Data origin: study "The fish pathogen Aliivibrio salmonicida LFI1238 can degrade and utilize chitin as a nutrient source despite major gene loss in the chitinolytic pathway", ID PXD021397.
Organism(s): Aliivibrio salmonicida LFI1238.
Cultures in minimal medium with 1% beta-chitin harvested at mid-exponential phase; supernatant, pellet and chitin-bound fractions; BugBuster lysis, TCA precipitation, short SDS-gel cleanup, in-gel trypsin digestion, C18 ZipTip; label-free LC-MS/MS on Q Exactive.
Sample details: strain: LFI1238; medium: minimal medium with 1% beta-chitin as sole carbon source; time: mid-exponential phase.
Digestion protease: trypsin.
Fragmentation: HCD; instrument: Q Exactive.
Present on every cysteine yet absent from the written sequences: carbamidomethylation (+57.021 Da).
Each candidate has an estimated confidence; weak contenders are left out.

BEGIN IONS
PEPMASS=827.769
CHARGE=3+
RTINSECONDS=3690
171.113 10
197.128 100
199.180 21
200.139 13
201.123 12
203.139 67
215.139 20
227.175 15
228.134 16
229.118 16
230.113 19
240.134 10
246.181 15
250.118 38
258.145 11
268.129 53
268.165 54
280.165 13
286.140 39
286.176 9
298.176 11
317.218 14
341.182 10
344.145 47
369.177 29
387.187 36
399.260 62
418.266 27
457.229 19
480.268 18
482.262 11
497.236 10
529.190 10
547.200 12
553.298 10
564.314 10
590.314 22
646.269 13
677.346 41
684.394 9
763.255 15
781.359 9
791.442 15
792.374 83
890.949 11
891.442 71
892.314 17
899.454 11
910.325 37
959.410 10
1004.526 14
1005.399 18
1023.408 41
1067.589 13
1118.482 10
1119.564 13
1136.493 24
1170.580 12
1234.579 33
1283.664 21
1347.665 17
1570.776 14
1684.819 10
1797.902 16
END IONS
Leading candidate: GDLTQSEYIEAHLINLPSTPVAL
Chance of being right: 0.90
Molecular formula: C111H177N27O37; Monoisotopic mass: 2480.2799 Da; Share of listed intensity explained: 32%; Bonds covered: 7 of 22; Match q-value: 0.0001; Protein's organism: Aliivibrio salmonicida; Order taken from the database: G1-L3, Q5-I14, P17-T19, P20-V21, A22-L23
Peak labels:
y(2)+	203.139
a(3)+	258.145
b(3)-H2O+	268.129
int PVA	268.165
int LPS-H2O	280.165
b(3)+	286.140
int LPS	298.176
b(4)-H2O+	369.177
b(4)+	387.187
y(4)+	399.260
int PSTPV	482.262
b(5)-H2O+	497.236
int PSTPVA	553.298
y(7)+	684.394
b(16)-NH3++	890.949
b(16)++	899.454
b(14)+	1570.776
b(15)+	1684.819
b(16)+	1797.902
Likely also present: AM(+15.99)EGDGEGFIIIDDLVDSGDTAVK [z=3] - y(2)+ 246.181, y(3)+ 317.218, y(4)+ 418.266, y(6)+ 590.314, y(7)+ 677.346, b(8)+ 763.255, y(8)+ 792.374, y(9)+ 891.442, b(9)+ 910.325, y(10)+ 1004.526, b(10)+ 1023.408, b(11)+ 1136.493, y(12)+ 1234.579, y(13)+ 1347.665